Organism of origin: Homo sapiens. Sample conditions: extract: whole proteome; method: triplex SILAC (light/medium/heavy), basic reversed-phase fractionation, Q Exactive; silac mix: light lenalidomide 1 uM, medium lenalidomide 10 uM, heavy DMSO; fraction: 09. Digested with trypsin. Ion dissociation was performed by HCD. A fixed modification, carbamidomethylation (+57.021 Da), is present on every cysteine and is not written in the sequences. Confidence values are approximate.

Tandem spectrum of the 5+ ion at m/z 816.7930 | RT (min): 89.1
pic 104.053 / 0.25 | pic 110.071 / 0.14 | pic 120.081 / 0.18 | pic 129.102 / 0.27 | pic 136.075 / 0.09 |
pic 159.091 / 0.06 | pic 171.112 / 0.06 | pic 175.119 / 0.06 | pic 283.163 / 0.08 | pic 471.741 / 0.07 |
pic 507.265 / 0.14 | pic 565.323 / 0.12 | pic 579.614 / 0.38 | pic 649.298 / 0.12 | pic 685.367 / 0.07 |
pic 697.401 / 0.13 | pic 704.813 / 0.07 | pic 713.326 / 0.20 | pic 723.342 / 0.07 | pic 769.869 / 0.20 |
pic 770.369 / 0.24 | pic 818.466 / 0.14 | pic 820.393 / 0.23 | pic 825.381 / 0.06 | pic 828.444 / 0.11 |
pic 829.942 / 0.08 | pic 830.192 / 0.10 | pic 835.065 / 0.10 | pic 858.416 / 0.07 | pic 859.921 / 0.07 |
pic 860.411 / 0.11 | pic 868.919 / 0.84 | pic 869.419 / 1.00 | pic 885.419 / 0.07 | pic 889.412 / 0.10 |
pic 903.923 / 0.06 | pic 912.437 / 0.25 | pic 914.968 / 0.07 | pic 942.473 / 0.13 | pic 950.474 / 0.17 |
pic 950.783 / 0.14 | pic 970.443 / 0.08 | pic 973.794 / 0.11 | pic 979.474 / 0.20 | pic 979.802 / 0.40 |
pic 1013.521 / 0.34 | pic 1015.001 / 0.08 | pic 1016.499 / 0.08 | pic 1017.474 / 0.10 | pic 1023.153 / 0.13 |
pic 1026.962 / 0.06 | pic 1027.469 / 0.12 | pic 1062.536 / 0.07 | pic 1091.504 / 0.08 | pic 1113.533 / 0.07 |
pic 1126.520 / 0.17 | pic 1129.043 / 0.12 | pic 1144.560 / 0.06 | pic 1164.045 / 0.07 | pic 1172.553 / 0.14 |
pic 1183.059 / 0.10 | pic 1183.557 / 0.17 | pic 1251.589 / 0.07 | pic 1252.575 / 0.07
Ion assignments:
y1+ +R: 175.12
y4+ +SFR: 565.32
y4++: 283.16
y10++: 649.30
y11++ +Q: 713.33
y12++ +L: 769.87
y13++ +T: 820.39
y14++ +P: 868.92
y14+++: 579.61
y15++ +S: 912.44
y17++ +ND: 1026.96
y19++ +AQ: 1126.52
y20++ +I: 1183.06
y21++ +H: 1251.59
y25+++: 979.47
y26+++ +M: 1023.15
b6+: 697.40
b7+ +M: 828.44
b8+ +N: 942.47
b8++: 471.74
b9+ +A: 1013.52
b9++: 507.27
b10+ +M: 1144.56
b15++: 858.42
b16++ +I: 914.97
b17++ +A: 950.47
b20++ +QND: 1129.04
b21++ +S: 1172.55
y11-NH3++: 704.81
y14-H2O++: 859.92
y14-NH3++: 860.41
y15-NH3++: 903.92
b19-H2O++: 1062.54
b21-NH3++: 1164.05
imm M: 104.05
imm H: 110.07
imm F: 120.08
imm Y: 136.08
imm W: 159.09
y12++ 13C: 770.37
y14++ 13C: 869.42
y25+++ 13C: 979.80
y17++ 13C: 1027.47
y20++ 13C: 1183.56
Peptide candidates:
- KPPLFNMNAMSALYHIAQNDSPTLQSNEWTDSFRR, probability 0.99
Formula: C179H271N51O55S2
Monoisotopic mass: 4078.9418 Da
Precursor mass error: -3.2 ppm
Share of listed intensity explained: 80%
Bond coverage: 18 of 34
Organism: Homo sapiens
Neutral mass: 4078.929 Da
Residues the ladder does not order: K1-N6, S11-Y14, N19-D20, S26-D31, S32-R34